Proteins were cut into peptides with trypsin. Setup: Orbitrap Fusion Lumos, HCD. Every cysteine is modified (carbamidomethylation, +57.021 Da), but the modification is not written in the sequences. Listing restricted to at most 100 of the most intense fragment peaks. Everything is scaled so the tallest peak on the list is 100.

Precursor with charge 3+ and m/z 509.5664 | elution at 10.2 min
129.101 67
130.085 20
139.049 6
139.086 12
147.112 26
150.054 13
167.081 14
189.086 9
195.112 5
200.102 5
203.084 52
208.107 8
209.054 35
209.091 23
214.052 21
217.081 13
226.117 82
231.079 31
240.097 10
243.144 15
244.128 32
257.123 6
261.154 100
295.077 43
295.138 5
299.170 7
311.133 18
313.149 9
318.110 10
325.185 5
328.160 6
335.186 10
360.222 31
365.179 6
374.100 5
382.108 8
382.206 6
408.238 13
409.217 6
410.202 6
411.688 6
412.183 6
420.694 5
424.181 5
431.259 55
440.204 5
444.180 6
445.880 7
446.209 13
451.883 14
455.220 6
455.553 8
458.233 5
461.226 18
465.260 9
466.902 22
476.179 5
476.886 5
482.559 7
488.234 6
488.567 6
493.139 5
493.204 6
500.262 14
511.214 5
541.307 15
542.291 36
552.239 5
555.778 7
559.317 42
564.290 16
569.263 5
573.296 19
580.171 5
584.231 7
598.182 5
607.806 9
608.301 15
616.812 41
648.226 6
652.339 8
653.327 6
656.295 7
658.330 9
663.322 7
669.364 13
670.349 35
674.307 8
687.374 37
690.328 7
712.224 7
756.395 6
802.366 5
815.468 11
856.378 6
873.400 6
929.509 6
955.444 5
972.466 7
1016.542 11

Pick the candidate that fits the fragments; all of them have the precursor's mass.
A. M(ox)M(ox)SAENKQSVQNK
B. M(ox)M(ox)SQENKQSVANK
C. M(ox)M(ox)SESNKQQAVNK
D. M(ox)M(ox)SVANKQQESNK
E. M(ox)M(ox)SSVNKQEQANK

C fits best.

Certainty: 0.99
Fragment annotation: 261.154 -> y2, 129.101 -> y1-H2O, 431.259 -> y4, 295.077 -> b2, 559.317 -> y5, 616.812 -> y11^2+, 687.374 -> y6, 542.291 -> y5-NH3, 670.349 -> y6-NH3, 244.128 -> y2-NH3, 360.222 -> y3, 231.079 -> b2-CH4SO, 147.112 -> y1, 130.085 -> y1-NH3, 573.296 -> y10^2+, 564.290 -> y10-H2O^2+, 608.301 -> y11-NH3^2+, 243.144 -> y2-H2O, 500.262 -> y9-NH3^2+, 408.238 -> y7^2+, 217.081 -> int. SE, 815.468 -> y7, 1016.542 -> y9, 318.110 -> b3-CH4SO, 658.330 -> y12-CH4SO^2+, 189.086 -> int. SE-CO, 607.806 -> y11-H2O^2+, 465.260 -> y8^2+, 382.108 -> b3, 712.224 -> b6, 299.170 -> int. QAV, 690.328 -> y12^2+, 328.160 -> int. QQA, 648.226 -> b6-CH4SO, 488.567 -> p-CH4SO^3+ iso1, 488.234 -> p-CH4SO^3+, 929.509 -> y8, 257.123 -> int. QQ, 493.139 -> b4-H2O, 476.179 -> b8-NH3^2+, 458.233 -> int. SNKQ, 598.182 -> b5, 200.102 -> int. QA, 580.171 -> b5-H2O